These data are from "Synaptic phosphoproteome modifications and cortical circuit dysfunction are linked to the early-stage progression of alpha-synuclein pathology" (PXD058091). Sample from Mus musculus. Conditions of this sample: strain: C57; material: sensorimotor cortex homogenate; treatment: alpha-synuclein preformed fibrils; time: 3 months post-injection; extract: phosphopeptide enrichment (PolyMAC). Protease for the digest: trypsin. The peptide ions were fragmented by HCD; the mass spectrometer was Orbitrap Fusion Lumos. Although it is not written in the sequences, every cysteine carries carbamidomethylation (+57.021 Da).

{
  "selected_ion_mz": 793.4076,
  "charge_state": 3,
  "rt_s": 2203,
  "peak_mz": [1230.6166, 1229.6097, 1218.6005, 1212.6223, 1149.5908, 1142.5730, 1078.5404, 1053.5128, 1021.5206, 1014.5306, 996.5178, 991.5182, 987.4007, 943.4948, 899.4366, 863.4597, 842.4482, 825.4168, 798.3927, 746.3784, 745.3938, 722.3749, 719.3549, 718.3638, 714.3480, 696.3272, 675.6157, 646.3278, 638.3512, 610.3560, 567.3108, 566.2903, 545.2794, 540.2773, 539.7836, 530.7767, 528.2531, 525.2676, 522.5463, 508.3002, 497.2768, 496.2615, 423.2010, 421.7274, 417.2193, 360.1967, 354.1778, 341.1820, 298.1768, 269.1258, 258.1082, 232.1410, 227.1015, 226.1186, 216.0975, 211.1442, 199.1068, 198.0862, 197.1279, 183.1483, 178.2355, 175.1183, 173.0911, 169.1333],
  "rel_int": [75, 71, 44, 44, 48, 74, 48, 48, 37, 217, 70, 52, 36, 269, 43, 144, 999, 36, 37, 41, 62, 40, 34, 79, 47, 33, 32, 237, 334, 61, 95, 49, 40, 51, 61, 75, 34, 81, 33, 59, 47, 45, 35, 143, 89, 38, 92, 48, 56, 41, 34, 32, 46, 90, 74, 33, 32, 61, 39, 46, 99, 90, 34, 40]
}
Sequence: LPSPTAAPQQSASQATPVTQGQGR
Conf.: 0.99
Elemental formula: C99H164N32O36
Calculated mass: 2377.1986 Da
Explained intensity: 78%
Protein: Synapsin-1 (Syn1, O88935)
Protein positions: 508-531
Taxon: Mus musculus
Ion assignments: 169.1333 int. PV-CO, 173.0911 int. TA, 175.1183 y1, 183.1483 a2, 197.1279 int. PV, 198.0862 int. QS-H2O, 199.1068 int. PT, 211.1442 b2, 216.0975 int. QS, 226.1186 int. PQ, 232.1410 y2, 298.1768 b3, 341.1820 int. PTAA, 354.1778 int. PQQ, 360.1967 y3, 417.2193 y4, 421.7274 y8²⁺, 525.2676 int. PSPTAA, 528.2531 y5-NH3, 545.2794 y5, 566.2903 int. PTAAPQ, 567.3108 b6, 610.3560 a7, 638.3512 b7, 646.3278 y6, 745.3938 y7, 825.4168 y8-NH3, 842.4482 y8, 863.4597 b9, 943.4948 y9, 991.5182 b10, 996.5178 y10-H2O, 1014.5306 y10, 1078.5404 b11, 1142.5730 y11, 1149.5908 b12, 1218.6005 b13-H2O, 1229.6097 y12, 1230.6166 y12+i